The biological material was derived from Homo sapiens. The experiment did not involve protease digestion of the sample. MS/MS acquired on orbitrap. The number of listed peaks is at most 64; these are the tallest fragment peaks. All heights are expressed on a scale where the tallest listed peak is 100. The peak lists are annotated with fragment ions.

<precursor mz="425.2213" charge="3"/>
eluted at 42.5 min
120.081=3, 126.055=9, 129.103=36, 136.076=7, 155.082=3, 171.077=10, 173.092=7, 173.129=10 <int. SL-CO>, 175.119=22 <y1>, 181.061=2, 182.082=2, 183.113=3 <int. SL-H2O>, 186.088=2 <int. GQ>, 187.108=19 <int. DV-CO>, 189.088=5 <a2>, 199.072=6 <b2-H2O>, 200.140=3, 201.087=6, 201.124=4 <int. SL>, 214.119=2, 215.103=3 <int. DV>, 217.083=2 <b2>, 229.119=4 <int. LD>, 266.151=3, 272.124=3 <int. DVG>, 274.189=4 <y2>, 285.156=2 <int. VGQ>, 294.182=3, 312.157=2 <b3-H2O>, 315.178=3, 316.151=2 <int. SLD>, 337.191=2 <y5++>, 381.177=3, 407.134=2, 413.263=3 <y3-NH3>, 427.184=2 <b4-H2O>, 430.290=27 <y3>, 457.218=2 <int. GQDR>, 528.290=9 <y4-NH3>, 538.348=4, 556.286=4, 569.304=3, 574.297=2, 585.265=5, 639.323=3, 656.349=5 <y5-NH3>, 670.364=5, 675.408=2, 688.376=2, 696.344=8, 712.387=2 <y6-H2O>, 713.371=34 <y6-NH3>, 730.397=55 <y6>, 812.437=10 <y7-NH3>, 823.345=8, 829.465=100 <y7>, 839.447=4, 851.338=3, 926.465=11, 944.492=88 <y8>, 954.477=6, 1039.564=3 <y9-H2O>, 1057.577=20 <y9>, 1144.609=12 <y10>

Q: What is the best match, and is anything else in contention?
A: ESLDVGQDRVR - very high

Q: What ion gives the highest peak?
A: That peak, m/z 829.465, is y7: the last 7 residues (VGQDRVR), charge 1+.